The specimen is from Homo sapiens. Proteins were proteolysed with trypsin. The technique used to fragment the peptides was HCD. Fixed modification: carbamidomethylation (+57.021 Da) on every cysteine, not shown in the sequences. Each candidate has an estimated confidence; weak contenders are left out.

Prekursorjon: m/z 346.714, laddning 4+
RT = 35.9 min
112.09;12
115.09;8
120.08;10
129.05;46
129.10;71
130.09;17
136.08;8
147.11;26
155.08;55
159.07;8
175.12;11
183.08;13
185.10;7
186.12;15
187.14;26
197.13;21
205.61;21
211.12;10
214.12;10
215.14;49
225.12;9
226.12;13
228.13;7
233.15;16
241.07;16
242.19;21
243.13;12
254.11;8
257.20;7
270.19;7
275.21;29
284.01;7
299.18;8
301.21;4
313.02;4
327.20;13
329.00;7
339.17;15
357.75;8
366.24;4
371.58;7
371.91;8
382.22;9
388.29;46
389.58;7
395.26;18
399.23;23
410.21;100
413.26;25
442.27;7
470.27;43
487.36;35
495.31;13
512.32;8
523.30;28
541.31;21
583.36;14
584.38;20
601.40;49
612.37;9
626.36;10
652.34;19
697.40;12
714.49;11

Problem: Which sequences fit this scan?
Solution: EAARLEINVLKK (prob. 0.99)

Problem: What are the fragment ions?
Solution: y1 at 147.11, y2 at 275.21, y3 at 388.29, y4 at 487.36, y5 at 601.40, y5++ at 301.21, y6 at 714.49, y6++ at 357.75, y9+++ at 371.58, y10+++ at 395.26, b5 at 541.31, y1-H2O at 129.10, y1-NH3 at 130.09, y2-H2O at 257.20, y5-NH3 at 584.38, y7-H2O++ at 413.26, b2-H2O at 183.08, b3-H2O at 254.11, b4-H2O at 410.21, b4-H2O++ at 205.61, b5-H2O at 523.30, b6-H2O at 652.34, internal NV-CO at 186.12, internal NV at 214.12, internal LE-CO at 215.14, internal LE-H2O at 225.12, internal IN at 228.13, internal LK at 242.19, internal LE at 243.13, internal RL at 270.19, internal AAR at 299.18, internal INV at 327.20, internal RLE at 399.23, internal ARLE at 470.27, internal RLEI at 512.32, imm R-NH3 at 112.09, y9+++ iso1 at 371.91

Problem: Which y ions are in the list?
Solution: y1, y2, y3, y4, y5, y6, y9 and y10.

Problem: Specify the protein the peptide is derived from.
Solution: Dual specificity protein kinase CLK3 (CLK3, P49761), residues 196 to 207.